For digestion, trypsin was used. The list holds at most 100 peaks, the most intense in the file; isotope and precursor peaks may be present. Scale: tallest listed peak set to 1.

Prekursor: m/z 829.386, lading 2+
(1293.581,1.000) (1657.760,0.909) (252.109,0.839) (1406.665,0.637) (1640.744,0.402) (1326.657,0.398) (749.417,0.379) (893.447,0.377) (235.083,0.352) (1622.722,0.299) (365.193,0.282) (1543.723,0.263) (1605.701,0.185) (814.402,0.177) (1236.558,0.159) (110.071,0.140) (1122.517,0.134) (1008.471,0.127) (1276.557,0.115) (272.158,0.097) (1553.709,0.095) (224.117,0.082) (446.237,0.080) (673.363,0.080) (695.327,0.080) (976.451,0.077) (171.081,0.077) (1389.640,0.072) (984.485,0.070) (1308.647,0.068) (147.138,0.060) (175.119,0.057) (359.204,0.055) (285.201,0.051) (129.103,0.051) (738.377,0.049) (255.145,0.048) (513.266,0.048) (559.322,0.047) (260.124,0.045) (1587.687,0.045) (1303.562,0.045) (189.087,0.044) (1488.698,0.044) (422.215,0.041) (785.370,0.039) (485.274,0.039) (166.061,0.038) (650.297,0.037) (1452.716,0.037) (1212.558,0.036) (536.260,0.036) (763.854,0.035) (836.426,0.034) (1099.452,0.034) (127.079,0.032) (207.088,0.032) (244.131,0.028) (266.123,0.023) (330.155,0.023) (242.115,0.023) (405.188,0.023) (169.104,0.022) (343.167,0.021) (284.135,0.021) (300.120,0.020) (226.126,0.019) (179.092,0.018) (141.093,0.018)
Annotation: immonium H 110.071, y1 175.119, a2 224.117, b2-NH3 235.083, b2 252.109, y2-NH3 255.145, y3 359.204, b3 365.193, b4-NH3 405.188, b4 422.215, y4 446.237, b5 536.260, y5 559.322, b6 650.297, y6 673.363, y13-NH3²⁺ 695.327, y14-NH3²⁺ 763.854, y7 836.426, y8 893.447, y9 1008.471, b10 1099.452, y10 1122.517, y11 1236.558, y12-NH3 1276.557, y12 1293.581, y13-NH3 1389.640, y13 1406.665, y14 1543.723, prec 1657.760
Best hit: NHLGNNDGYNLSSPR (0.99)
PTMs: none; Monoisotopic mass: 1656.7604 Da; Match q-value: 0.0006; Specificity: one end was not made by the enzyme; Residues whose order the peaks leave open: S13-P14